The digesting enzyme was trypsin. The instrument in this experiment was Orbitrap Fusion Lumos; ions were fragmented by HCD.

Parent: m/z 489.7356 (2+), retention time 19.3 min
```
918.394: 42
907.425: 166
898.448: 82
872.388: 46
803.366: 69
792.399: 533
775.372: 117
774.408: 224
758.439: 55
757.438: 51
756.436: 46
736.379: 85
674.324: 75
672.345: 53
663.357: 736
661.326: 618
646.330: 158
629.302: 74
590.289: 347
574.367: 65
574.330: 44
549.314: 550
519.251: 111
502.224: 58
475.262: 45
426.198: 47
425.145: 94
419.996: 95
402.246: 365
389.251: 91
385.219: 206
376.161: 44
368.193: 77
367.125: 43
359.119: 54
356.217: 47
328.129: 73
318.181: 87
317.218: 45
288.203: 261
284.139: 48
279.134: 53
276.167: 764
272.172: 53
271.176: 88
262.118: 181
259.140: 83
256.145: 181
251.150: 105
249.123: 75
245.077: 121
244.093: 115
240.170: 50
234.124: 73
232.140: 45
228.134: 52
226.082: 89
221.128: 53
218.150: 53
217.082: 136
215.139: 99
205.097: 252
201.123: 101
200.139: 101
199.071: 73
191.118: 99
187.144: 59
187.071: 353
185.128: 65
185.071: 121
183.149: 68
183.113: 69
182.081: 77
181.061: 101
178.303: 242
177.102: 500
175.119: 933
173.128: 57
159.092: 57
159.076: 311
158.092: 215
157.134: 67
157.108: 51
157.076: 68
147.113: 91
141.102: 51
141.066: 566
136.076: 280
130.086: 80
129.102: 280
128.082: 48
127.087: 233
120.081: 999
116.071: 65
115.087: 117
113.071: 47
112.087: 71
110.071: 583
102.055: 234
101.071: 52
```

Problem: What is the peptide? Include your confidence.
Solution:
1) ADENFNLR | 0.99

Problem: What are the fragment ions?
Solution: 102.055 -> immonium E, 112.087 -> immonium R-NH3, 120.081 -> immonium F, 157.108 -> y1-H2O, 158.092 -> y1-NH3, 159.076 -> a2, 175.119 -> y1, 187.071 -> b2, 271.176 -> y2-NH3, 288.203 -> y2, 359.119 -> int DEN, 376.161 -> int NFN, 385.219 -> y3-NH3, 402.246 -> y3, 549.314 -> y4, 646.330 -> y5-NH3, 663.357 -> y5, 775.372 -> y6-NH3, 792.399 -> y6, 907.425 -> y7

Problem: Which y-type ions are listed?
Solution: y1, y2, y3, y4, y5, y6 and y7.